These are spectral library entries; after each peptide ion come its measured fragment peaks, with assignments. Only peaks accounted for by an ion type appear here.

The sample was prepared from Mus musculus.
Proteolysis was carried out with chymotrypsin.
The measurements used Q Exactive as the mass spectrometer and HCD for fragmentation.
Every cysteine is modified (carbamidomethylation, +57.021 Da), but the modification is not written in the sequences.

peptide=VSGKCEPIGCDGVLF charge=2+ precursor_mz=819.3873
133.043:78 (C(cam) immonium)
159.113:85 (a2)
166.086:291 (y1)
183.149:161 (internal PI-28)
185.165:72 (internal VL-28)
186.124:128 (internal GK)
187.108:117 (b2)
211.144:81 (internal PI)
213.160:106 (internal VL)
218.059:101 (internal GC)
272.125:186 (internal DGV)
273.154:70 (internal SGK)
279.170:1000 (y2)
290.080:142 (internal CE)
333.086:224 (internal GCD)
387.133:83 (internal CEP)
390.107:135 (internal GCDG)
432.153:79 (internal CDGV)
475.196:110 (internal GKCE)
532.256:125 (b5)
543.223:253 (internal PIGCD)
600.241:72 (internal PIGCDG)
602.261:286 (b11(2+))
621.765:112 (b12-18(2+))
630.771:494 (b12(2+))
661.296:711 (b6)
680.304:204 (b13(2+))
758.347:111 (b7)
843.444:101 (a8)
871.433:637 (b8)
928.456:155 (b9)
977.477:243 (y9)
1088.487:139 (b10)
1203.508:147 (b11)
1260.534:480 (b12)
1331.605:142 (a13)
1341.600:141 (b13-18)
1359.602:645 (b13)
Reliability: 99%

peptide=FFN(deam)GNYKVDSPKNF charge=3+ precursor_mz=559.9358
136.076:92 (Y immonium)
166.086:76 (y1)
226.155:320 (internal PK)
262.119:33 (y2-18)
263.102:208 (y2-17)
267.149:1000 (a2)
280.129:147 (y2)
287.098:162 (internal N(deam)GN)
292.166:50 (internal YK)
295.144:136 (b2)
313.186:62 (internal SPK)
340.197:34 (internal PKN)
408.224:59 (y3)
427.230:36 (internal SPKN)
450.162:89 (b4-17)
488.252:45 (y4-17)
505.277:203 (y4)
575.285:42 (y5-17)
592.311:112 (y5)
626.306:71 (y11-17(2+))
634.817:100 (y11(2+))
683.325:126 (y12-18(2+))
683.819:197 (y12-17(2+))
690.313:43 (y6-17)
692.330:270 (y12(2+))
707.333:113 (y6)
757.354:57 (y13-17(2+))
765.863:131 (y13(2+))
789.378:47 (y7-17)
806.402:134 (y7)
934.500:111 (y8)
1097.567:48 (y9)
Reliability: 98%

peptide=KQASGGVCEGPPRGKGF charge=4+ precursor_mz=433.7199
133.043:249 (C(cam) immonium)
166.086:99 (y1)
186.123:35 (internal GK)
223.107:101 (y2)
257.160:38 (b2)
262.085:273 (internal CE-28)
272.069:39 (internal CE-18)
290.080:231 (internal CE)
331.193:53 (y6(2+))
347.102:144 (internal CEG)
368.847:118 (y10(3+))
371.205:49 (y7-17(2+))
379.719:226 (y7(2+))
390.213:36 (y4-18)
439.276:61 (internal PRGK)
455.229:45 (b5-17)
463.746:312 (y9-18(2+))
472.251:73 (b5)
472.750:246 (y9(2+))
511.262:99 (b6-18)
512.246:106 (b6-17)
529.273:1000 (b6)
536.332:49 (internal PPRGK)
543.762:106 (y10-18(2+))
544.256:175 (y10-17(2+))
552.766:693 (y10(2+))
564.327:39 (y5)
600.346:66 (a7)
610.332:39 (b7-18)
611.319:31 (b7-17)
628.341:247 (b7)
661.378:261 (y6)
758.430:247 (y7)
815.451:638 (y8)
944.490:79 (y9)
Reliability: 99%

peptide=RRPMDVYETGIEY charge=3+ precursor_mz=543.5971
136.076:426 (Y immonium)
182.081:588 (y1)
293.113:419 (y2-18)
311.123:43 (y2)
328.668:215 (b5(2+))
459.733:45 (b7(2+))
524.257:183 (b8(2+))
603.289:1000 (b10(2+))
659.833:348 (b11(2+))
724.356:483 (b12(2+))
1205.568:50 (b10)
Reliability: 99%